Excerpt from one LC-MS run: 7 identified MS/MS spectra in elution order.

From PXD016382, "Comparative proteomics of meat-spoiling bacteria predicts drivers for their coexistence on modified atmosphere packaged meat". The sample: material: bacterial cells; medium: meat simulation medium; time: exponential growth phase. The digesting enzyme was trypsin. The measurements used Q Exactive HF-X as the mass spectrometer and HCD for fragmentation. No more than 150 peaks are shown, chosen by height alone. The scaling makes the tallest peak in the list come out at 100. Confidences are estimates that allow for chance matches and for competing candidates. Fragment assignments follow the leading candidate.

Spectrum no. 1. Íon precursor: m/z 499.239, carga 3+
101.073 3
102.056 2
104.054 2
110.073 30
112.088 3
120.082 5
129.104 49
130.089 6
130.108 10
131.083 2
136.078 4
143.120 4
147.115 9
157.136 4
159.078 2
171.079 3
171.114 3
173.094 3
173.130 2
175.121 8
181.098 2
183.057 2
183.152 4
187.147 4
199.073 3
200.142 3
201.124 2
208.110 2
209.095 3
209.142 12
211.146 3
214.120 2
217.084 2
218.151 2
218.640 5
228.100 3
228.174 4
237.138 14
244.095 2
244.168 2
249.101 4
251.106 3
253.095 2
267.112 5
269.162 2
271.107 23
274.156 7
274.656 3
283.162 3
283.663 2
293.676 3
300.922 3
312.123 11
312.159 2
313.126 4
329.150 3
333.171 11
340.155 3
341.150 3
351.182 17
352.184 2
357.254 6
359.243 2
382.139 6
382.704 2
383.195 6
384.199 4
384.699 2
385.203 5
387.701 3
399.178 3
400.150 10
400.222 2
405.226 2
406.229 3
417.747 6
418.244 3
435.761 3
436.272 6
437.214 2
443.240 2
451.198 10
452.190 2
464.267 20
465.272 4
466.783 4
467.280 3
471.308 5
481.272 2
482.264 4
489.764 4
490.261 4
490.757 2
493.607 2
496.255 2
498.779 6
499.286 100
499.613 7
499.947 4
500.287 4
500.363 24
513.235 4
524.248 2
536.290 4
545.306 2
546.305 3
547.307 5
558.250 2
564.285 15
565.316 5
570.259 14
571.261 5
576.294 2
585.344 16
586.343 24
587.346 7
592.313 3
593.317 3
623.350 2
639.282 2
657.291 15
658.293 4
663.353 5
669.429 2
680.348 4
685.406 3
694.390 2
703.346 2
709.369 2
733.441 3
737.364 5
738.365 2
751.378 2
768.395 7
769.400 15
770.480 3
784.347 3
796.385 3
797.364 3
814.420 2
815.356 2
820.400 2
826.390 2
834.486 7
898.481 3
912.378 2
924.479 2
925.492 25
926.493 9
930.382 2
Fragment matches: 102.056: immonium E | 110.073: immonium H | 209.142: a(2) | 237.138: b(2) | 253.095: y(2)-H2O | 271.107: y(2) | 274.156: b(5)-H2O++ | 274.656: b(5)-H2O++ isotope | 283.162: b(5)++ | 283.663: b(5)++ isotope | 329.150: y(6)++ | 333.171: b(3)-H2O | 351.182: b(3) | 352.184: b(3) isotope | 382.139: y(3)-H2O | 399.178: y(8)-H2O++ | 400.150: y(3) | 436.272: a(4) | 464.267: b(4) | 465.272: b(4) isotope | 513.235: y(4) | 547.307: b(5)-H2O | 565.316: b(5) | 570.259: y(5) | 571.261: y(5) isotope | 639.282: y(6)-H2O | 657.291: y(6) | 658.293: y(6) isotope | 680.348: b(6) | 709.369: a(7) | 737.364: b(7) | 738.365: b(7) isotope | 815.356: y(8) | 820.400: b(8)-H2O | 912.378: y(9)-H2O | 930.382: y(9)
Possible peptides:
- HVNITDGTSGIEHD selected as M+1 (confidence 99%)

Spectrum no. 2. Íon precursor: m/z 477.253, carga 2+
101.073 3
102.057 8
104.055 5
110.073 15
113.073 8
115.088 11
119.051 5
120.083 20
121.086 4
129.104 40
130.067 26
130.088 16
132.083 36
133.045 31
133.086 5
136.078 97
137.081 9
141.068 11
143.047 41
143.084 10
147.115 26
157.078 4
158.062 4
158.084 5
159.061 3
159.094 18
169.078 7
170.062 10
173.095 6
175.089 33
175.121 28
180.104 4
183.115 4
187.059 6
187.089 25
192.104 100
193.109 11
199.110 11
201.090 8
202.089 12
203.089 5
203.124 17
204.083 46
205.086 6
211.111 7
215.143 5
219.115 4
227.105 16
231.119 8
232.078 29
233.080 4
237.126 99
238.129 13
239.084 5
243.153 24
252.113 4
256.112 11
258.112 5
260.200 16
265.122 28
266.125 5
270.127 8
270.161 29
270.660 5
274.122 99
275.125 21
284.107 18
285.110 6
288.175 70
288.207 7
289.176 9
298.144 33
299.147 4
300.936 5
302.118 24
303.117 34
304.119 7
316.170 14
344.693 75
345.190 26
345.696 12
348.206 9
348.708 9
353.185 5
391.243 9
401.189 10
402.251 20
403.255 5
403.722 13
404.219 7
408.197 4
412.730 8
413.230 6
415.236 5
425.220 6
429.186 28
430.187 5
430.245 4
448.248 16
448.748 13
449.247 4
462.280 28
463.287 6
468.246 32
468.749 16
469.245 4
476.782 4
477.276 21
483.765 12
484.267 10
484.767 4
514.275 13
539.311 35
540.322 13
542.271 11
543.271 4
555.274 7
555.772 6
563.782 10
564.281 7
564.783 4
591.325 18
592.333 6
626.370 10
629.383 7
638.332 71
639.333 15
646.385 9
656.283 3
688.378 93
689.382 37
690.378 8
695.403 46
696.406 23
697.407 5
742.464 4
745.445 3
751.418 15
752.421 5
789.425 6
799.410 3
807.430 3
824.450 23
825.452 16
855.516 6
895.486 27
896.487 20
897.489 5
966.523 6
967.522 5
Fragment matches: 102.057: immonium E | 104.055: immonium M | 129.104: y(1)-H2O | 130.088: y(1)-NH3 | 136.078: immonium Y | 137.081: immonium Y isotope | 147.115: y(1) | 237.126: a(2) | 238.129: a(2) isotope | 260.200: y(2) | 265.122: b(2) | 266.125: b(2) isotope | 298.144: int. PEA | 299.147: int. PEA isotope | 316.170: int. AML | 344.693: y(6)++ | 391.243: y(3) | 429.186: int. PEAM | 430.187: int. PEAM isotope | 462.280: y(4) | 463.287: y(4) isotope | 542.271: int. PEAML | 543.271: int. PEAML isotope | 591.325: y(5) | 592.333: y(5) isotope | 688.378: y(6) | 689.382: y(6) isotope | 789.425: y(7)
Possible peptides:
- YTPEAMLK selected as M+1 (confidence 99%)

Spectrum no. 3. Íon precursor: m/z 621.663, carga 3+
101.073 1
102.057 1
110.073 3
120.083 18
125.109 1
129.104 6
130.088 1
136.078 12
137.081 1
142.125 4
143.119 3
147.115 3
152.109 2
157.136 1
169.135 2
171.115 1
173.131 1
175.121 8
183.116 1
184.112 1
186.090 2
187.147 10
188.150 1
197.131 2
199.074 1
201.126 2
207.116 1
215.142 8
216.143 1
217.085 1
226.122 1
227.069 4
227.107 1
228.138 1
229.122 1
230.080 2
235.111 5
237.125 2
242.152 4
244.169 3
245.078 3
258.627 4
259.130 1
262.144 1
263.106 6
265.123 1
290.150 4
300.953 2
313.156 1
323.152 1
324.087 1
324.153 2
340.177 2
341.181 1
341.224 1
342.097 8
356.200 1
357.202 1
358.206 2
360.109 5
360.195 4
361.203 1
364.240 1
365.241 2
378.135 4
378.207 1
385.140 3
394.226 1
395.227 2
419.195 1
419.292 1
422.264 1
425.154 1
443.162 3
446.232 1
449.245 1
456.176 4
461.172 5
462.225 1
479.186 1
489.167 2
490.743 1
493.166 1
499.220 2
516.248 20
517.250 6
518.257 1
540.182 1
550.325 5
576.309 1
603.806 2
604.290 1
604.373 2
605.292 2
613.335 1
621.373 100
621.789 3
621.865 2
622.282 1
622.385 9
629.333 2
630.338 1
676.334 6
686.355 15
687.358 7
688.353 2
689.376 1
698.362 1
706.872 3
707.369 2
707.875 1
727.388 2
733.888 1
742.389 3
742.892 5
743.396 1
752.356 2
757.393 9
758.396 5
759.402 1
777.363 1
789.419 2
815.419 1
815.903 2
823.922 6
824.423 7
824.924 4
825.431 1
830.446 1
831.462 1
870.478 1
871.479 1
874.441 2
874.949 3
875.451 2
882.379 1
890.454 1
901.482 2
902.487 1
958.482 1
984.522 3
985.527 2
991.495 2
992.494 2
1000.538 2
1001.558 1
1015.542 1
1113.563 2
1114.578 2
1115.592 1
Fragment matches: 102.057: immonium E | 136.078: immonium Y | 137.081: immonium Y isotope | 175.121: y(1) | 187.147: a(2) | 188.150: a(2) isotope | 197.131: b(2)-H2O | 215.142: b(2) | 216.143: b(2) isotope | 242.152: int. LAG | 258.627: y(4)++ | 259.130: y(4)++ isotope | 290.150: y(2) | 356.200: int. NLAG | 360.195: b(3)-H2O | 378.207: b(3) | 419.195: y(3) | 449.245: b(4) | 499.220: y(4)-NH3 | 516.248: y(4) | 517.250: y(4) isotope | 518.257: y(4) 2nd isotope | 629.333: y(5) | 630.338: y(5) isotope | 686.355: y(6) | 687.358: y(6) isotope | 698.362: y(13)-NH3++ | 706.872: y(13)++ | 707.369: y(13)++ isotope | 707.875: y(13)++ 2nd isotope | 742.389: y(14)++ | 742.892: y(14)++ isotope | 743.396: y(14)++ 2nd isotope | 757.393: y(7) | 758.396: y(7) isotope | 759.402: y(7) 2nd isotope | 823.922: y(15)++ | 824.423: y(15)++ isotope | 824.924: y(15)++ 2nd isotope | 825.431: y(15)++ 3rd isotope | 870.478: y(8) | 871.479: y(8) isotope | 874.441: y(16)++ | 874.949: y(16)++ isotope | 875.451: y(16)++ 2nd isotope | 984.522: y(9) | 985.527: y(9) isotope | 991.495: b(9) | 992.494: b(9) isotope | 1113.563: y(10)
Possible peptides:
- LTYAGNKENLAGLPEDR selected as M+2 (confidence 99%)

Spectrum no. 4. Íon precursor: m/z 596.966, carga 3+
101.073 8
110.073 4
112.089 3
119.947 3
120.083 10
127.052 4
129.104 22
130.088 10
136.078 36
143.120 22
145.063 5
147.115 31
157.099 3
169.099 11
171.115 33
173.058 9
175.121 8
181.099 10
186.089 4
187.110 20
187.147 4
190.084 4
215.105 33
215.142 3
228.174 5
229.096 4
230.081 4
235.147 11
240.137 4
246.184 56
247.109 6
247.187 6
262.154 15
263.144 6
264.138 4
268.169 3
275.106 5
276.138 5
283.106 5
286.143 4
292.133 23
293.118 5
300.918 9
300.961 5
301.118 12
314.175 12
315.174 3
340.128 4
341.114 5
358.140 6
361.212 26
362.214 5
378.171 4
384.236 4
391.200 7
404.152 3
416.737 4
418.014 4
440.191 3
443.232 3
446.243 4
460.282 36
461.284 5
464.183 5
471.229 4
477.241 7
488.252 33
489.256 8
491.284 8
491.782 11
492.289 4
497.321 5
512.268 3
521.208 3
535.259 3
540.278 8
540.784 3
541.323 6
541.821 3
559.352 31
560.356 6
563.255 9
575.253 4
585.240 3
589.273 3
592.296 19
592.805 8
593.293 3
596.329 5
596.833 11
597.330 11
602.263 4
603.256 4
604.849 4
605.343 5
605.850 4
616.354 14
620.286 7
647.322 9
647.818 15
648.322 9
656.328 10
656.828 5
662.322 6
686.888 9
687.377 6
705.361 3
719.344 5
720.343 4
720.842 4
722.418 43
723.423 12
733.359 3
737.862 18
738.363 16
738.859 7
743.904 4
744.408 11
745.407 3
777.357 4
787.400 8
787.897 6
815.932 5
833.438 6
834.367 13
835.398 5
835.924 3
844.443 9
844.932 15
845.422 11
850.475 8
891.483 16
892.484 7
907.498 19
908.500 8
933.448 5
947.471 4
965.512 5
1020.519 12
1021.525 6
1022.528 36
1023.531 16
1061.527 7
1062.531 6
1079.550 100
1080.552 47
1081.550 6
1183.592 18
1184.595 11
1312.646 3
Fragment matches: 101.073: immonium Q | 112.089: immonium R-NH3 | 120.083: immonium F | 136.078: immonium Y | 175.121: y(1) | 187.110: a(2) | 215.105: b(2) | 262.154: y(2) | 314.175: b(3) | 378.171: int. DVY | 391.200: y(3) | 446.243: y(7)++ | 471.229: y(4)-NH3 | 477.241: b(4) | 488.252: y(4) | 489.256: y(4) isotope | 592.296: y(9)++ | 616.354: y(5) | 647.322: y(10)-H2O++ | 647.818: y(10)-NH3++ | 648.322: y(10)-NH3++ isotope | 656.328: y(10)++ | 656.828: y(10)++ isotope | 737.862: y(11)++ | 738.363: y(11)++ isotope | 738.859: y(11)++ 2nd isotope | 744.408: y(6) | 745.407: y(6) isotope | 787.400: y(12)++ | 787.897: y(12)++ isotope | 891.483: y(7) | 892.484: y(7) isotope | 1020.519: y(8) | 1021.525: y(8) isotope | 1183.592: y(9) | 1184.595: y(9) isotope
Possible peptides:
- VDVYQYEFQKPESR selected as M+1 (confidence 99%)

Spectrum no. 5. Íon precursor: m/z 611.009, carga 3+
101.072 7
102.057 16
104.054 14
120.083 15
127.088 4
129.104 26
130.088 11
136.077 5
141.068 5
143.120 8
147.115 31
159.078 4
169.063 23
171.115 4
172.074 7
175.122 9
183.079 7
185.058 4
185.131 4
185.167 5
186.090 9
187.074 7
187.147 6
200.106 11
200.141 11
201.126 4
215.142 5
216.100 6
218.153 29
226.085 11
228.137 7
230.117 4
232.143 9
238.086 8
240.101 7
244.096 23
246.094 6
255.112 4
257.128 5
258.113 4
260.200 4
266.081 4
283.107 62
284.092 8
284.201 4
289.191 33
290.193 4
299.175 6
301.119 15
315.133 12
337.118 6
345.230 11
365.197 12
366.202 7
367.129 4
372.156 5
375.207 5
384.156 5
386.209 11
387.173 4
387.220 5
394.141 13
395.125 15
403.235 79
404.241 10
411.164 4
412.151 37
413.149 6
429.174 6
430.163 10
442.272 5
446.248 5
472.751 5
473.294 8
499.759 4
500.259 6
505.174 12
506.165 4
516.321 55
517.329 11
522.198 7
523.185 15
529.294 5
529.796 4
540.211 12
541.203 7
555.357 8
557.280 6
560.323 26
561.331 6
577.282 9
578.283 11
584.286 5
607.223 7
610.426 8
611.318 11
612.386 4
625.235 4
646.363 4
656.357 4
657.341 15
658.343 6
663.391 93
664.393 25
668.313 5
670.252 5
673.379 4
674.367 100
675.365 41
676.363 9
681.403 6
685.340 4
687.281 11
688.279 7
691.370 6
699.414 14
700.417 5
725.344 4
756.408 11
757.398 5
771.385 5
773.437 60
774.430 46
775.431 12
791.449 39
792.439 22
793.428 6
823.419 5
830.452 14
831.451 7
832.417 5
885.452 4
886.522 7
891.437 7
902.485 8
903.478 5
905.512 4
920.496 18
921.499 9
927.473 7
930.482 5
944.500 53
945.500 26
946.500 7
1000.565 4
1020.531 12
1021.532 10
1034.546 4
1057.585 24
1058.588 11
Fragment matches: 101.072: immonium Q | 102.057: immonium E | 104.054: immonium M | 175.122: y(1) | 200.141: b(2) | 232.143: y(2) | 299.175: int. QLG | 345.230: y(3) | 386.209: int. SQLG | 387.220: y(7)++ | 442.272: b(4) | 472.751: b(9)++ | 473.294: y(4) | 529.294: b(10)++ | 529.796: b(10)++ isotope | 555.357: b(5) | 560.323: y(5) | 561.331: y(5) isotope | 656.357: y(6)-H2O | 657.341: y(6)-NH3 | 658.343: y(6)-NH3 isotope | 674.367: y(6) | 675.365: y(6) isotope | 676.363: y(6) 2nd isotope | 681.403: b(7)-H2O | 699.414: b(7) | 700.417: b(7) isotope | 756.408: y(7)-NH3 | 773.437: y(7) | 830.452: b(8) | 831.451: b(8) isotope | 886.522: y(8) | 927.473: b(9)-NH3 | 944.500: b(9) | 945.500: b(9) isotope | 946.500: b(9) 2nd isotope | 1000.565: y(9) | 1057.585: b(10) | 1058.588: b(10) isotope
Possible peptides:
- KALELGSMNIVNSQLGR selected as M+1 (confidence 99%)

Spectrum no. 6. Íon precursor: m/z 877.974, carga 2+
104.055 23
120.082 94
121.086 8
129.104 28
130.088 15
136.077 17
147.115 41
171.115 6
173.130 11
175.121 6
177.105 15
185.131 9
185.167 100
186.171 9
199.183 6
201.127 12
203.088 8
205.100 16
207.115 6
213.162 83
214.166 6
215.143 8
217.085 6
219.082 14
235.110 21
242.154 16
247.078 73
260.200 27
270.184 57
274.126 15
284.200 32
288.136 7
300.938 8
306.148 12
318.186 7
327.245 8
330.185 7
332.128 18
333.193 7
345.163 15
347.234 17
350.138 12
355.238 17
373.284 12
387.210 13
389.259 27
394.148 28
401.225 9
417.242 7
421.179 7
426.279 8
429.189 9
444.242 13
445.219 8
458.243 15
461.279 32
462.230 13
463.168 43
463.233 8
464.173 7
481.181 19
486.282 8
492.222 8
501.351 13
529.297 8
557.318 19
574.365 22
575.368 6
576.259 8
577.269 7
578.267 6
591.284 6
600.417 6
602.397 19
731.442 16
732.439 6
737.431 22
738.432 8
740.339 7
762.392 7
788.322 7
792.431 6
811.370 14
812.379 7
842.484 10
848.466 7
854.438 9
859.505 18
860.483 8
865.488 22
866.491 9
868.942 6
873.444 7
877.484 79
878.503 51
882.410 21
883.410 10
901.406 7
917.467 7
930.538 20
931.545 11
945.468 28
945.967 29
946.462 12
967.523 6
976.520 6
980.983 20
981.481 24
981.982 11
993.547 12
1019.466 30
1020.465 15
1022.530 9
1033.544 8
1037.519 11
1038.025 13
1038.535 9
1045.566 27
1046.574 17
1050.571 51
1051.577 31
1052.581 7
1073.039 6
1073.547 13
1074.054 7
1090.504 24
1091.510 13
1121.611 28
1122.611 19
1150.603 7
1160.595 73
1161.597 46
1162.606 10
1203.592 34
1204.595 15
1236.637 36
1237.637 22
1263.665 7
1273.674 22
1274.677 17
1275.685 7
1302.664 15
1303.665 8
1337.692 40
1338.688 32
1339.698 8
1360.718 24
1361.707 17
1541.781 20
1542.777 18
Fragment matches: 120.082: immonium F | 121.086: immonium F isotope | 129.104: y(1)-H2O | 130.088: y(1)-NH3 | 136.077: immonium Y | 147.115: y(1) | 185.167: a(2) | 186.171: a(2) isotope | 213.162: b(2) | 214.166: b(2) isotope | 260.200: y(2) | 270.184: b(3) | 288.136: int. GFT-H2O | 306.148: int. GFT | 318.186: int. LGF | 347.234: y(3) | 421.179: int. GFTD | 461.279: y(4) | 574.365: y(5) | 575.368: y(5) isotope | 737.431: y(6) | 738.432: y(6) isotope | 762.392: y(14)-H2O++ | 848.466: y(7)-NH3 | 865.488: y(7) | 866.491: y(7) isotope | 976.520: y(8)-NH3 | 993.547: y(8) | 1033.544: y(9)-NH3 | 1050.571: y(9) | 1051.577: y(9) isotope | 1052.581: y(9) 2nd isotope | 1121.611: y(10) | 1122.611: y(10) isotope | 1236.637: y(11) | 1237.637: y(11) isotope | 1337.692: y(12) | 1338.688: y(12) isotope | 1339.698: y(12) 2nd isotope | 1541.781: y(14) | 1542.777: y(14) isotope
Possible peptides:
- VLGFTDAGQQYLNSIK selected as M+1 (confidence 99%)

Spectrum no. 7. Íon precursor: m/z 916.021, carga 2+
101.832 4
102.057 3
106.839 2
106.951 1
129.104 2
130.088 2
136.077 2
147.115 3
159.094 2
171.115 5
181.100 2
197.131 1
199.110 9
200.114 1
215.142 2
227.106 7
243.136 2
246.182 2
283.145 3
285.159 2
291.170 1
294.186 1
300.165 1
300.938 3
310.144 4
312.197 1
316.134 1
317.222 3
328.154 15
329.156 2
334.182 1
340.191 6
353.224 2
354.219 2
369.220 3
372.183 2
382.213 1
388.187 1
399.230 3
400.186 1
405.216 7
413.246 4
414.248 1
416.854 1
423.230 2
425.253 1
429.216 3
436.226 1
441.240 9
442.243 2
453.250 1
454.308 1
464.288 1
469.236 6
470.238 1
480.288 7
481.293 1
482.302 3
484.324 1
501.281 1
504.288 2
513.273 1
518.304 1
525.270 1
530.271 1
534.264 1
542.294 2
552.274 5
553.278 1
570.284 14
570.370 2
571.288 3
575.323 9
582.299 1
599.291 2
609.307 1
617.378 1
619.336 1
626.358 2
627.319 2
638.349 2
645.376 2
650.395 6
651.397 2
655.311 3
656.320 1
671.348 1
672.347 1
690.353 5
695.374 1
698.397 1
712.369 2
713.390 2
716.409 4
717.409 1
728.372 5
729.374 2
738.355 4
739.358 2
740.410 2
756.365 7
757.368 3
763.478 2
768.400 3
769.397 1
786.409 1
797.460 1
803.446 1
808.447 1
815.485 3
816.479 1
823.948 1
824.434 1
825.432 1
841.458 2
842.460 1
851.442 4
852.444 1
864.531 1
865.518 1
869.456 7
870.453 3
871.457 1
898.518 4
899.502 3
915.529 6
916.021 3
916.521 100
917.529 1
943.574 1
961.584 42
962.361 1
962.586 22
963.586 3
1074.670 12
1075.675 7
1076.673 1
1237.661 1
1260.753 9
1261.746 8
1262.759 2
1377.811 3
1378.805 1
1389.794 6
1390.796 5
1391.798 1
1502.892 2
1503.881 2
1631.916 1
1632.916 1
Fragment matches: 102.057: immonium E | 129.104: y(1)-H2O | 130.088: y(1)-NH3 | 136.077: immonium Y | 147.115: y(1) | 159.094: immonium W | 171.115: a(2) | 181.100: b(2)-H2O | 197.131: int. TI-H2O | 199.110: b(2) | 200.114: b(2) isotope | 215.142: int. TI | 227.106: int. PE | 243.136: int. EL | 246.182: y(2) | 294.186: int. LPT-H2O | 310.144: b(3)-H2O | 312.197: int. LPT | 316.134: int. EW | 317.222: y(3) | 328.154: b(3) | 329.156: b(3) isotope | 334.182: int. GIY | 340.191: int. PEL | 369.220: int. PTIG | 372.183: int. ELE | 405.216: int. GIYA | 413.246: a(4) | 414.248: a(4) isotope | 423.230: b(4)-H2O | 429.216: int. LEW | 441.240: b(4) | 442.243: b(4) isotope | 469.236: int. PELE | 470.238: int. PELE isotope | 480.288: y(4) | 481.293: y(4) isotope | 482.302: int. PTIGI | 552.274: b(5)-H2O | 553.278: b(5)-H2O isotope | 570.284: b(5) | 571.288: b(5) isotope | 650.395: y(6) | 651.397: y(6) isotope | 728.372: a(6) | 729.374: a(6) isotope | 738.355: b(6)-H2O | 739.358: b(6)-H2O isotope | 756.365: b(6) | 757.368: b(6) isotope | 763.478: y(7) | 768.400: int. PELEWL | 769.397: int. PELEWL isotope | 841.458: a(7) | 842.460: a(7) isotope | 851.442: b(7)-H2O | 852.444: b(7)-H2O isotope | 864.531: y(8) | 869.456: b(7) | 870.453: b(7) isotope | 871.457: b(7) 2nd isotope | 943.574: y(9)-H2O | 961.584: y(9) | 962.586: y(9) isotope | 963.586: y(9) 2nd isotope | 1074.670: y(10) | 1075.675: y(10) isotope | 1076.673: y(10) 2nd isotope | 1237.661: b(11) | 1260.753: y(11) | 1261.746: y(11) isotope | 1262.759: y(11) 2nd isotope | 1389.794: y(12) | 1390.796: y(12) isotope | 1391.798: y(12) 2nd isotope | 1502.892: y(13) | 1631.916: y(14) | 1632.916: y(14) isotope
Possible peptides:
- TPELEWLPTIGIYAVK selected as M+1 (confidence 99%)